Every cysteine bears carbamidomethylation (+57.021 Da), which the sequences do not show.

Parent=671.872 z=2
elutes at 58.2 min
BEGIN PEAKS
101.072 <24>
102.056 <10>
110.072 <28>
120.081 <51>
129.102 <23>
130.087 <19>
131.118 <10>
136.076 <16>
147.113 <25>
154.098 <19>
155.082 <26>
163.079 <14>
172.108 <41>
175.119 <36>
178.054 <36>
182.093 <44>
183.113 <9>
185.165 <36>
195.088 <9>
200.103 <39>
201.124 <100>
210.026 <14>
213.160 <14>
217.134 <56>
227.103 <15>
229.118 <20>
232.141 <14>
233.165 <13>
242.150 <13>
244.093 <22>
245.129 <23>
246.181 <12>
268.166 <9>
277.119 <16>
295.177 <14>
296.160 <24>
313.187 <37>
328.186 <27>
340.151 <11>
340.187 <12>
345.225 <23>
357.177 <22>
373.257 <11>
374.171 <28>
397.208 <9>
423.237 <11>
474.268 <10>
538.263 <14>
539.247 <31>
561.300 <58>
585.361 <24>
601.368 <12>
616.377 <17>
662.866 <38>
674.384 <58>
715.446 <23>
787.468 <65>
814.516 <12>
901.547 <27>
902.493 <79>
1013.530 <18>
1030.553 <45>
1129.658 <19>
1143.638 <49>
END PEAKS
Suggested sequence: QALQDLLSELGR [0.99]
Mods: none
Calculated mass: 1341.7252 Da
Matched intensity: 58%
Bonds covered: 10 of 11
Precursor neutral mass: 1341.729 Da
Order not fixed by the main ion series: Q1-A2
Matched peaks:
mz,ion
101.072,a1
102.056,Imm-E
172.108,a2
175.119,y1
182.093,b2-H2O
183.113,LS-H2O internal
200.103,b2
201.124,LS internal
229.118,DL internal
232.141,y2
242.150,LQ internal
244.093,QD internal
295.177,b3-H2O
296.160,b3-NH3
313.187,b3
345.225,y3
357.177,LQD internal
423.237,b4-H2O
474.268,y4
538.263,b5-H2O
539.247,b5-NH3
561.300,y5
662.866,precursor-H2O++
674.384,y6
787.468,y7
902.493,y8
1013.530,y9-NH3
1030.553,y9
1143.638,y10

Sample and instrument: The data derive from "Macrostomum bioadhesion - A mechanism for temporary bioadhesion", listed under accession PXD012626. Origin (species): Macrostomum lignano. Digestion of the proteins employed trypsin. Fragmentation by HCD; spectra measured on Q Exactive.